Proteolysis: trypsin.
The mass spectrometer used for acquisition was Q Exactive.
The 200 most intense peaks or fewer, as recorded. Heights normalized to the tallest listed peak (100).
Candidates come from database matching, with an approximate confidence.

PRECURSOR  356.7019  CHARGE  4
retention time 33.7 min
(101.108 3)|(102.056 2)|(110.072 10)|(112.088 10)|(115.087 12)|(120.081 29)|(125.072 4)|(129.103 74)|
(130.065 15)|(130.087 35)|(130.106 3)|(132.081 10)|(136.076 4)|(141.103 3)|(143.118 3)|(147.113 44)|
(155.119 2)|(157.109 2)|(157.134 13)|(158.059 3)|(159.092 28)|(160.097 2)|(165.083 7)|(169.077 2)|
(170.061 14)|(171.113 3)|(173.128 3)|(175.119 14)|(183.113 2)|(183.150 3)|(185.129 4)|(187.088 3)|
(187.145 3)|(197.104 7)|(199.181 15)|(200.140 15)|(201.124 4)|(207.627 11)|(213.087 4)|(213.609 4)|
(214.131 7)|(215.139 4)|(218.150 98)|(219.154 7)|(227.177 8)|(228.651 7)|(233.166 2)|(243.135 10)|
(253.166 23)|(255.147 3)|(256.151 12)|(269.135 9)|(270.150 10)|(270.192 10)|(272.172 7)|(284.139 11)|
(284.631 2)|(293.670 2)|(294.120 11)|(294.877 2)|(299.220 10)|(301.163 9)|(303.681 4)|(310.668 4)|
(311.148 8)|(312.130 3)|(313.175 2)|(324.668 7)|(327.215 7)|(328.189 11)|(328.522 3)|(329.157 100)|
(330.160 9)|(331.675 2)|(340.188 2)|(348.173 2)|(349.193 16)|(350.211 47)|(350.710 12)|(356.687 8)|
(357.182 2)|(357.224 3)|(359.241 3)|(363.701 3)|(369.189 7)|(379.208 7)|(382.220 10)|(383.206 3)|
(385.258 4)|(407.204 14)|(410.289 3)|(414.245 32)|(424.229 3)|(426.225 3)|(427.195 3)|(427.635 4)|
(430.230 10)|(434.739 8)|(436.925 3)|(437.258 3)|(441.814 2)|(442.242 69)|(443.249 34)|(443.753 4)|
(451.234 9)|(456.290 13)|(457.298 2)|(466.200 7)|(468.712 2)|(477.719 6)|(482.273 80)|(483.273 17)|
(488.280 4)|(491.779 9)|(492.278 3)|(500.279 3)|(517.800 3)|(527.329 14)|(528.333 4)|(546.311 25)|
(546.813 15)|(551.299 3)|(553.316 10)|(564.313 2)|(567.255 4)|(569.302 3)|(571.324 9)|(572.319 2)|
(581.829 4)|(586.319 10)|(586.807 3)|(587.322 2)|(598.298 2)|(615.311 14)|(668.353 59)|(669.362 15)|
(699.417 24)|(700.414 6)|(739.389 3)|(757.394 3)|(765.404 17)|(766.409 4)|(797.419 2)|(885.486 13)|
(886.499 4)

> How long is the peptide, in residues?
Length: 12 residues.

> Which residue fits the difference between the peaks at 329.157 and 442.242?
That is a gap of 113.085, so it matches leucine or isoleucine (L/I) (residue mass 113.084).

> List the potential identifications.
DGRLPWLRPDAK [99%]

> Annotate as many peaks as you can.
* 101.108 = immonium K
* 112.088 = immonium R-NH3
* 129.103 = y1-H2O
* 130.087 = y1-NH3
* 130.106 = y1-H2O isotope
* 147.113 = y1
* 159.092 = immonium W
* 160.097 = immonium W isotope
* 165.083 = b3²⁺
* 200.140 = y2-H2O
* 201.124 = y2-NH3
* 213.087 = int. PD
* 214.131 = int. GR
* 218.150 = y2
* 219.154 = y2 isotope
* 270.150 = b5²⁺
* 270.192 = int. RL
* 284.139 = int. PW
* 293.670 = y5²⁺
* 301.163 = a3
* 311.148 = b3-H2O
* 312.130 = b3-NH3
* 327.215 = int. GRL
* 328.189 = y8³⁺
* 328.522 = y8³⁺ isotope
* 329.157 = b3
* 330.160 = b3 isotope
* 350.211 = y6²⁺
* 350.710 = y6²⁺ isotope
* 369.189 = int. RPD
* 414.245 = a4
* 424.229 = b4-H2O
* 430.230 = y4
* 434.739 = y7-NH3²⁺
* 436.925 = y11³⁺
* 437.258 = y11³⁺ isotope
* 442.242 = b4
* 443.249 = b4 isotope
* 482.273 = int. LRPD
* 483.273 = int. LRPD isotope
* 491.779 = y8²⁺
* 492.278 = y8²⁺ isotope
* 546.311 = b9²⁺
* 546.813 = b9²⁺ isotope
* 569.302 = y5-NH3
* 699.417 = y6
* 700.414 = y6 isotope
* 765.404 = int. PWLRPD
* 766.409 = int. PWLRPD isotope